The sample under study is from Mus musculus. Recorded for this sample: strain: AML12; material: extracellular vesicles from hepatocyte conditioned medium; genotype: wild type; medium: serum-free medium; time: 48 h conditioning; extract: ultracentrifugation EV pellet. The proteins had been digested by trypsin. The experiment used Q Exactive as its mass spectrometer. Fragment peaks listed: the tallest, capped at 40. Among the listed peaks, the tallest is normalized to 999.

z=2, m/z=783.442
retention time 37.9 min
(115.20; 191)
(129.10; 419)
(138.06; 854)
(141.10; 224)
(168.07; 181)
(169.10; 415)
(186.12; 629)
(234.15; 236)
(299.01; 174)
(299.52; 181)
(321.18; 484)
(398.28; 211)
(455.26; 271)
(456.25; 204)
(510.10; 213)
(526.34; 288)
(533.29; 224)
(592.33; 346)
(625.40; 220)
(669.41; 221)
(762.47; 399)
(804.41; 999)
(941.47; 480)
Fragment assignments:
m/z 129.10: a1+
m/z 234.15: y2+
m/z 321.18: y3+
m/z 398.28: b3+
m/z 526.34: b4+
m/z 592.33: y6+
m/z 625.40: b5+
m/z 762.47: b6+
m/z 804.41: y8+
m/z 941.47: y9+
Peptide: [+57.0215]-VLKQVHPDTGISSK [about even, 60%]; else VLK[+57.0215]QVHPDTGISSK [less likely, 10%]
Same sequence; the site is what is uncertain.
Observed mass: 1564.869 Da